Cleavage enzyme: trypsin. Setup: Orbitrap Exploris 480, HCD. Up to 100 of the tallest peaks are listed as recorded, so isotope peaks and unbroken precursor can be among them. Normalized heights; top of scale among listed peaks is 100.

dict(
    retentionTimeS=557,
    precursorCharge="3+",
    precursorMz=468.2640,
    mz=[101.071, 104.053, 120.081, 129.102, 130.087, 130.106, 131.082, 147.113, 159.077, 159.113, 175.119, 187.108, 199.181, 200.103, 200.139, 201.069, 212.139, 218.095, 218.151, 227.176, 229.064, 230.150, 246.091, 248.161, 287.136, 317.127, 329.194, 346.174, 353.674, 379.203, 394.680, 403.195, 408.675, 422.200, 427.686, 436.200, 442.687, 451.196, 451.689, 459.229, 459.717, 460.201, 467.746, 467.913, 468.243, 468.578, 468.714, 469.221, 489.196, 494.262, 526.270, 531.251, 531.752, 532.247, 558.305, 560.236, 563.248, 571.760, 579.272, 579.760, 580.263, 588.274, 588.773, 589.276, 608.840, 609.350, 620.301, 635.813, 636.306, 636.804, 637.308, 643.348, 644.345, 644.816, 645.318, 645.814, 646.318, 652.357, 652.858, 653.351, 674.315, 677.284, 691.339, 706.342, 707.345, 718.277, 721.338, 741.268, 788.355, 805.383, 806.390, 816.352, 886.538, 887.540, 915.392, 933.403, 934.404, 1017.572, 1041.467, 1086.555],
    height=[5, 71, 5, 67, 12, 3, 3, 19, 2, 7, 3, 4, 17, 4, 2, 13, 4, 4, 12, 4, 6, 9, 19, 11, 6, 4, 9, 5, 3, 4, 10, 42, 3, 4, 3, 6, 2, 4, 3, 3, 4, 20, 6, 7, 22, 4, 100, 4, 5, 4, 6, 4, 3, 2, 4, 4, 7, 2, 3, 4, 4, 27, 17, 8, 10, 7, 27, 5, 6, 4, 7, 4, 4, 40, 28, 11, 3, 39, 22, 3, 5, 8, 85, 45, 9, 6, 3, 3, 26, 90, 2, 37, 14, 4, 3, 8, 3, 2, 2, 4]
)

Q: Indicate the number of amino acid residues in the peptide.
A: Peptide length = 13 residues.

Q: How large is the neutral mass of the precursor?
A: Computed: 1401.770 Da. Method: (m/z − 1.00728) × 3.

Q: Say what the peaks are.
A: 147.113 y1 +K; 218.151 y2 +A; 886.538 y8; 1017.572 y9 +M; 608.840 y11++ +AQ; 652.357 y12++ +S; 187.108 b2 +VS; 129.102 y1-H2O; 130.087 y1-NH3; 200.139 y2-H2O; 643.348 y12-H2O++; 159.113 a2; 230.150 a3; 287.136 int. SAQ; 101.071 immonium Q; 104.053 immonium M; 130.106 y1-H2O isotope; 652.858 y12++ isotope; 887.540 y8 isotope

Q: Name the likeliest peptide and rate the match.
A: VSAQMPKKVTDAK (high, 99%)

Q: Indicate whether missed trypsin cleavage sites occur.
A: Uncut after K7 and K8; total 2.